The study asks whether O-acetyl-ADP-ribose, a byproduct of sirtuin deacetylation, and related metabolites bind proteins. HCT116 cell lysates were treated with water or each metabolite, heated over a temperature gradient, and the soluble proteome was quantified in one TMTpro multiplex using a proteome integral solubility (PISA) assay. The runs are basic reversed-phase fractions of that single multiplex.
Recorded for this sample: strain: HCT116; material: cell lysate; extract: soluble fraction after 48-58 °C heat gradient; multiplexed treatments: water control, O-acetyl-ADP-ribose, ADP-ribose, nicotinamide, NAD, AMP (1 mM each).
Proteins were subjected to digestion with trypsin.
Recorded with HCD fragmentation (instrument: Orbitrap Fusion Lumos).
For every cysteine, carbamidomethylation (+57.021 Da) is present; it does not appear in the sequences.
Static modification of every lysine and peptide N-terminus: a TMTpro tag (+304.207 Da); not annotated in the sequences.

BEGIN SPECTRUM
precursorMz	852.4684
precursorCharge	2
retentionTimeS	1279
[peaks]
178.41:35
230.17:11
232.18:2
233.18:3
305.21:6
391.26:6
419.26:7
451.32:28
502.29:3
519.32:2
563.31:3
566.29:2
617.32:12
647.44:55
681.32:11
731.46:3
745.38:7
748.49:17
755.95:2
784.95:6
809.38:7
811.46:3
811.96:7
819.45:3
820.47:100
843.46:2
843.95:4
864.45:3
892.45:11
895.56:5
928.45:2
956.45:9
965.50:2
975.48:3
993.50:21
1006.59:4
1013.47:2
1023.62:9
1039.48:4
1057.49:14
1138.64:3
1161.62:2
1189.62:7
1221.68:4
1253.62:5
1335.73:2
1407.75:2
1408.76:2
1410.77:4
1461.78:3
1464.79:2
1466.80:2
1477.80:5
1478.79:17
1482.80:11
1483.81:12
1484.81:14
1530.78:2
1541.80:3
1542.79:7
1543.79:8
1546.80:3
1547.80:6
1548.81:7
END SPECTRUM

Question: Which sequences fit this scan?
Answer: NM(+15.99)DQFTPVK
Estimated confidence: confident

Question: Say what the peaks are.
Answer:
mz,ion
305.21,whole tag
391.26,a1+
419.26,b1+
451.32,y1+
502.29,b2-CH4SO+
566.29,b2+
617.32,b3-CH4SO+
647.44,y3+
681.32,b3+
731.46,y4-NH3+
745.38,b4-CH4SO+
748.49,y4+
809.38,b4+
820.47,p-CH4SO++
843.46,p-H2O++
843.95,p-NH3++
892.45,b5-CH4SO+
895.56,y5+
928.45,a5+
956.45,b5+
993.50,b6-CH4SO+
1006.59,y6-NH3+
1023.62,y6+
1039.48,b6-H2O+
1057.49,b6+
1138.64,y7+
1189.62,b8-CH4SO+
1221.68,y8-CH4SO+
1253.62,b8+

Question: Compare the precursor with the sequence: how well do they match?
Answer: The m/z calculates to 852.4677, so the error is +0.8 ppm.

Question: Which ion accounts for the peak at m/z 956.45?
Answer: m/z 956.45 is assigned as b5+, that is, the first 5 residues (NMDQF), charge 1+.